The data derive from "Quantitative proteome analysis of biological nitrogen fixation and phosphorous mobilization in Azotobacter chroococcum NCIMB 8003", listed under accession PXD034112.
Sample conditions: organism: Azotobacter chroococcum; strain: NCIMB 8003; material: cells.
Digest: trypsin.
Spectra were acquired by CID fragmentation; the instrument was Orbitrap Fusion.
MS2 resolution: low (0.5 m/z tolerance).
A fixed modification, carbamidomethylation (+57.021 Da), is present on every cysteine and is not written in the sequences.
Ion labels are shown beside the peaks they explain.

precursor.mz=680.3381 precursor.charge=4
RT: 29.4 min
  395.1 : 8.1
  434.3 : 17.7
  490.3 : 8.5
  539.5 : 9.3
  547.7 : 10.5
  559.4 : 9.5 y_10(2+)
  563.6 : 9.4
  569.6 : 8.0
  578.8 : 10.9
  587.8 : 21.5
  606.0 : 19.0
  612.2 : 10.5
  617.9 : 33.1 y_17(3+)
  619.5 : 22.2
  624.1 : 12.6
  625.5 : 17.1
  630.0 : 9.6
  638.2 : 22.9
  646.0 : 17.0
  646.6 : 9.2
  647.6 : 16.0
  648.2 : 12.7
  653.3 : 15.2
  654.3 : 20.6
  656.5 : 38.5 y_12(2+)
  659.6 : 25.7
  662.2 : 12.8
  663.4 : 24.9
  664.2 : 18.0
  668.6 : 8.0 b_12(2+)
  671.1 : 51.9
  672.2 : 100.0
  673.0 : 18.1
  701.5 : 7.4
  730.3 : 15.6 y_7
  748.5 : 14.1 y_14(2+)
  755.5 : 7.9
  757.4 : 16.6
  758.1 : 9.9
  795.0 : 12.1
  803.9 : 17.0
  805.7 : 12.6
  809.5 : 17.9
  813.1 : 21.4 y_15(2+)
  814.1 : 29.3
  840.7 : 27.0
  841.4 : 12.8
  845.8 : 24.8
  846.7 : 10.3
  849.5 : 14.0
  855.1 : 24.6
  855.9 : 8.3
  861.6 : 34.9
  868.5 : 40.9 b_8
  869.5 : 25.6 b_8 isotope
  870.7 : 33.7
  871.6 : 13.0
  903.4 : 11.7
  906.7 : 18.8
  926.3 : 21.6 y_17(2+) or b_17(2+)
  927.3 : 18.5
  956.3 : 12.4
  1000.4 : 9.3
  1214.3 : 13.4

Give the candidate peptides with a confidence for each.
VVNVRDANPEEIAHGHIHGEGGHHH
Estimated confidence: 0.99